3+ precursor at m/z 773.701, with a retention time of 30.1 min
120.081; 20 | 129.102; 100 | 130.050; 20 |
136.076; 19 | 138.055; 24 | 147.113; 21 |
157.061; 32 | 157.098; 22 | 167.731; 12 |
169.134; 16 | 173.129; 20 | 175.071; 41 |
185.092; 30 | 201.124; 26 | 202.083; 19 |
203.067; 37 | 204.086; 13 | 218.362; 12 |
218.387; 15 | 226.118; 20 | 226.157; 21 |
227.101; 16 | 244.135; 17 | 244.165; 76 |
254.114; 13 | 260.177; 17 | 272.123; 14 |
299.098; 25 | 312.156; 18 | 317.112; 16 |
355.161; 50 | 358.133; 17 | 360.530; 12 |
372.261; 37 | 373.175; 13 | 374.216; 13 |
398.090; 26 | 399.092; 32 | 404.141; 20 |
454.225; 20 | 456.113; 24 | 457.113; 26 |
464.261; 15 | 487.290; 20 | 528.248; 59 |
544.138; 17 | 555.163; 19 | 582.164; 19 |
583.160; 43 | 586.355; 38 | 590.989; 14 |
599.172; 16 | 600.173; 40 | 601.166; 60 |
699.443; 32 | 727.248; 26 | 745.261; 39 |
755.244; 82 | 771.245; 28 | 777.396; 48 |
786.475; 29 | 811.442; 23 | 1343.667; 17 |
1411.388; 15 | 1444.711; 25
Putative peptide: DSNSPSSTVTEENNASIVDKPK
Certainty: secure, 99%
PTMs: none
Calculated mass: 2318.0874 Da
Backbone bonds with an ion: 12 of 21
Peaks accounted for: 147.113: y(1) | 244.165: y(2) | 372.261: y(3) | 487.290: y(4) | 586.355: y(5) | 699.443: y(6) | 786.475: y(7) | 1343.667: y(12) | 1444.711: y(13) | 203.067: b(2) | 317.112: b(3) | 404.141: b(4) | 129.102: y(1)-H2O | 226.157: y(2)-H2O | 299.098: b(3)-H2O | 175.071: a(2) | 254.114: int(SPS-H2O) | 272.123: int(SPS) | 358.133: int(ENN) | 373.175: int(PSST)

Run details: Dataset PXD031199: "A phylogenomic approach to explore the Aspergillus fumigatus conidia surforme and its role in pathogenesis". Trypsin shaving of the conidial surface of four Aspergillus species (A. fumigatus, A. fischeri, A. oerlinghausenensis, A. lentulus) in resting and swollen (4 h germinated) conidia. The aim is to find surface proteins unique to A. fumigatus. Three biological replicates per species. Experimental condition: material: conidial surface peptides (trypsin shaving); medium: potato dextrose agar. Proteins were subjected to digestion with trypsin. MS/MS acquired on Q Exactive HF.